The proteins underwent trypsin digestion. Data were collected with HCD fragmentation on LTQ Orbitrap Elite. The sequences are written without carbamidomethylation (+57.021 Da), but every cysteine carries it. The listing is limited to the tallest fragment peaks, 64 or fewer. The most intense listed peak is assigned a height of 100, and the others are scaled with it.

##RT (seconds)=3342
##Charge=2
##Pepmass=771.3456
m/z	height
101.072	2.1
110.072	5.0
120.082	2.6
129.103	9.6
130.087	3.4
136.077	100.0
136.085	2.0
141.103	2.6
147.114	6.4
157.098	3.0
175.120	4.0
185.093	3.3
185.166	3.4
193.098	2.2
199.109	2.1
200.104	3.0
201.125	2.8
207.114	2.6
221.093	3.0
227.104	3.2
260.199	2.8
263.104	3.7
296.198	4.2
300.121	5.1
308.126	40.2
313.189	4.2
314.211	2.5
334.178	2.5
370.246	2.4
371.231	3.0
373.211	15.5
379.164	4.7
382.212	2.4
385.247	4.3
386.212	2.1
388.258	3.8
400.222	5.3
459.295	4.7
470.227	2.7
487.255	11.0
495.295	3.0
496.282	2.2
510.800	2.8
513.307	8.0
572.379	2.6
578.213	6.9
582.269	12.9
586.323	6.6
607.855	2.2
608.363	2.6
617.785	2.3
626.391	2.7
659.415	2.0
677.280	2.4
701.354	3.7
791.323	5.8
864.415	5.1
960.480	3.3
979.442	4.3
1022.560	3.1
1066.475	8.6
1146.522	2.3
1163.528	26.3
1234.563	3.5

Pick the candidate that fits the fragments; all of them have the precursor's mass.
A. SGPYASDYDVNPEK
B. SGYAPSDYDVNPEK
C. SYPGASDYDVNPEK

B
Tally of matched b and y ions: 8 for A, 14 for B and 8 for C.

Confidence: almost certain
Fragment matches: 147.114 y1+, 373.211 y3+, 487.255 y4+, 586.323 y5+, 701.354 y6+, 864.415 y7+, 979.442 y8+, 1066.475 y9+, 1163.528 y10+, 582.269 y10++, 1234.563 y11+, 617.785 y11++, 308.126 b3+, 379.164 b4+, 129.103 y1-H2O+, 130.087 y1-NH3+, 470.227 y4-NH3+, 157.098 internal PS-CO, 185.093 internal PS, 193.098 internal GY-CO, 199.109 internal PE-CO, 221.093 internal GY, 227.104 internal PE, 300.121 internal PSD, 578.213 internal PSDYD, 677.280 internal PSDYDV, 136.077 immonium Y